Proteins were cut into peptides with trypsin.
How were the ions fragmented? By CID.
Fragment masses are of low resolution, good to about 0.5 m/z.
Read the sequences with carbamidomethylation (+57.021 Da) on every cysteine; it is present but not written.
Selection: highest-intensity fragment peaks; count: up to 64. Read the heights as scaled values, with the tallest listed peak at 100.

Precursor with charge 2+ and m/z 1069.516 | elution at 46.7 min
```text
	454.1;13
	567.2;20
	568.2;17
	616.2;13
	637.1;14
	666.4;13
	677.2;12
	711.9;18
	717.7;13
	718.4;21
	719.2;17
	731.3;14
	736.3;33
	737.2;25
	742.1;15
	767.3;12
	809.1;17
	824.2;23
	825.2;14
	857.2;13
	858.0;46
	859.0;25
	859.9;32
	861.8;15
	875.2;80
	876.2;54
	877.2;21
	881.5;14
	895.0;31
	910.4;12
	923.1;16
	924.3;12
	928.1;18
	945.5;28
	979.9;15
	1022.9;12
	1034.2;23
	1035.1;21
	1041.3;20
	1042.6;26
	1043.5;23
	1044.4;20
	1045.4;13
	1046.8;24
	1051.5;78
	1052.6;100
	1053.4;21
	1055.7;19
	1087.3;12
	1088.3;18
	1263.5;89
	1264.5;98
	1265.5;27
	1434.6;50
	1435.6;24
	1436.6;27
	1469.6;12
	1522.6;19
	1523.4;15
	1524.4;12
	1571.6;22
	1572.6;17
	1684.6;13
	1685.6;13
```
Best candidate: TFTHEGSDPDGSVAAVIYSGK
Probability: 0.90
Calculated mass: 2136.9964 Da | Matched intensity: 34% | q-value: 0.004 | Order taken from the database: T1-F2, H4-E5, G6-D8, P9-D10, G11-V16, Y18-K21
Explained peaks: 454.1 y4; 567.2 y5 +I; 1051.5 y11; 1263.5 y13 +PD; 1522.6 y16 +GSD; 895.0 y18^2 +HE; 945.5 y19^2 +T; 616.2 b5; 875.2 b8 +GSD; 1087.3 b10 +PD; 1571.6 b16; 1684.6 b17 +I; 742.1 b7-H2O; 857.2 b8-H2O; 876.2 b8 iso1; 1523.4 y16 iso1; 1572.6 b16 iso1; 1685.6 b17 iso1